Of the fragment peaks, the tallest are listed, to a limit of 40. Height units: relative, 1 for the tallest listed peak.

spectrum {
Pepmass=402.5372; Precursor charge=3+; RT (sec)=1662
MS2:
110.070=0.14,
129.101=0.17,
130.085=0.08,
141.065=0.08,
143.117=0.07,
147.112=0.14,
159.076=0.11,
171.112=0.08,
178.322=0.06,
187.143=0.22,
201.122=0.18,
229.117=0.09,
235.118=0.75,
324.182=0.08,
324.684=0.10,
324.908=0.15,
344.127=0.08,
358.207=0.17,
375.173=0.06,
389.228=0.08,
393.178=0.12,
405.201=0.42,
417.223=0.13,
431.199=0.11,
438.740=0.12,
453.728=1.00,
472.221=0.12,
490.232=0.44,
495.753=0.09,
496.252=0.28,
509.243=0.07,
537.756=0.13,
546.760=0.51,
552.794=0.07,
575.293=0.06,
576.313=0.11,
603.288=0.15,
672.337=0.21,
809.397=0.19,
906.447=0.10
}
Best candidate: LGEPHTVPC[Nethylmaleimide]K
Confidence in the match: 0.99
Could also be: -
Formula: C53H84N14O16S | Precursor error: -1.1 ppm | Cleavages seen: 8 of 9 | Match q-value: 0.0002 | Source protein: Small ribosomal subunit protein uS5 (FGENESH: predicted gene_3.548, A0A061AXW8) | Organism: Rhodotorula toruloides
Annotation:
- imm(H), 110.070
- y1-H2O, 129.101
- y1-NH3, 130.085
- a2, 143.117
- y1, 147.112
- b2, 171.112
- int TV, 201.122
- int PH, 235.118
- y2, 375.173
- y6++, 405.201
- y7++, 453.728
- y3, 472.221
- y8-H2O++, 509.243
- y9-H2O++, 537.756
- y9++, 546.760
- y5, 672.337
- y6, 809.397
- y7, 906.447

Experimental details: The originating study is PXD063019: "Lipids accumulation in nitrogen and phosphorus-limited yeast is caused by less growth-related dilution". The study's record names Yarrowia lipolytica and Rhodotorula toruloides. Sample details: strain: IFO0880; material: cells; method: label-free data-dependent acquisition, Orbitrap Fusion Lumos. Digest: trypsin. Fragmentation technique: HCD.